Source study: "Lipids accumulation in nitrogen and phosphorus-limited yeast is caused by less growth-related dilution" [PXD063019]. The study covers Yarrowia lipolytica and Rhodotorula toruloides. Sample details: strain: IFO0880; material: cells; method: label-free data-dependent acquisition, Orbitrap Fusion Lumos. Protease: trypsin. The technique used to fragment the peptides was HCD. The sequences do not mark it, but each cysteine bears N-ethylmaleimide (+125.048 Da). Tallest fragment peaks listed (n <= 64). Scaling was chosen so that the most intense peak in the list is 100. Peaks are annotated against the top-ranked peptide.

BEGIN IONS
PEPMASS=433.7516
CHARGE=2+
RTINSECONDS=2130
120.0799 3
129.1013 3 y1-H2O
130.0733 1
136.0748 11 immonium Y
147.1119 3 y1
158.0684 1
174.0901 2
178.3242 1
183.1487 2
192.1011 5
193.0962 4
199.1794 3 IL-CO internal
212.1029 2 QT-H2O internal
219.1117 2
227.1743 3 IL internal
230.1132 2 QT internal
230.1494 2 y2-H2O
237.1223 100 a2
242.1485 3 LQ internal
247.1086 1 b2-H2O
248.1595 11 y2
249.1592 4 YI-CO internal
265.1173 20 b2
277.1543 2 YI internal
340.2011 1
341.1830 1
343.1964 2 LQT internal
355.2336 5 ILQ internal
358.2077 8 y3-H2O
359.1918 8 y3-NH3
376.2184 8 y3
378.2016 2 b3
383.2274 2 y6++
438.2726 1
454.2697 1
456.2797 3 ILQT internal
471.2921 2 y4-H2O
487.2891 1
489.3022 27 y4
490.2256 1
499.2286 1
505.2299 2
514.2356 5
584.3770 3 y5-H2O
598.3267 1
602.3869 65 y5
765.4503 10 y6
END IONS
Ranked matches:
1. TYILQTK: 99%
Theoretical neutral mass: 865.4909 Da
Error: -2.6 ppm
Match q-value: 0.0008
Order taken from the database: none